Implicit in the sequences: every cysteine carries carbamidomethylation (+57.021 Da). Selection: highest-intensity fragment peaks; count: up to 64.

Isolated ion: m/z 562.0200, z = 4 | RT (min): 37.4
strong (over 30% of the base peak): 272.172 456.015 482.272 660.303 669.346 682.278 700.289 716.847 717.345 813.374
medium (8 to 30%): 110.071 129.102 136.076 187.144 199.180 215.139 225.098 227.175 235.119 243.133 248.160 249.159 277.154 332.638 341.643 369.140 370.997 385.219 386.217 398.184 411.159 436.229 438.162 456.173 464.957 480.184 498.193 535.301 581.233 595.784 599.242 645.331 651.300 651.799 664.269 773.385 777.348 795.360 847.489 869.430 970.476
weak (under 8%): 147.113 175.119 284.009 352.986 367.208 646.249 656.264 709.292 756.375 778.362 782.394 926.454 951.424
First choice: HSEGSTTLLEGYTSHYPHTK (confidence 0.99)
Modified residues: none
Chemical formula: C98H145N27O34
Calculated monoisotopic mass: 2244.0447 Da
Explained intensity: 69%
Cleavages seen: 16 of 19
From protein: CD44 antigen (CD44, P16070)
Residues: 549-568
Species: Homo sapiens
Measured neutral mass: 2244.051 Da
Fragment matches:
- 147.113: y1 +K
- 248.160: y2 +T
- 385.219: y3 +H
- 482.272: y4 +P
- 645.331: y5 +Y
- 782.394: y6 +H
- 869.430: y7 +S
- 970.476: y8 +T
- 595.784: y10++ +GY
- 660.303: y11++ +E
- 716.847: y12++ +L
- 773.385: y13++ +L
- 225.098: b2 +HS
- 411.159: b4 +EG
- 498.193: b5 +S
- 599.242: b6 +T
- 700.289: b7 +T
- 813.374: b8 +L
- 926.454: b9 +L
- 129.102: y1-H2O
- 367.208: y3-H2O
- 651.300: y11-H2O++
- 480.184: b5-H2O
- 581.233: b6-H2O
- 682.278: b7-H2O
- 341.643: b7-H2O++
- 795.360: b8-H2O
- 398.184: b8-H2O++
- 187.144: internal-TL-CO
- 199.180: internal-LL-CO
- 215.139: internal-TL
- 227.175: internal-LL
- 235.119: internal-PH
- 243.133: internal-LE
- 110.071: imm. H
- 136.076: imm. Y
- 651.799: y11-H2O++ 13C
- 717.345: y12++ 13C

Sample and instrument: Derived from Homo sapiens. Ion dissociation was performed by HCD.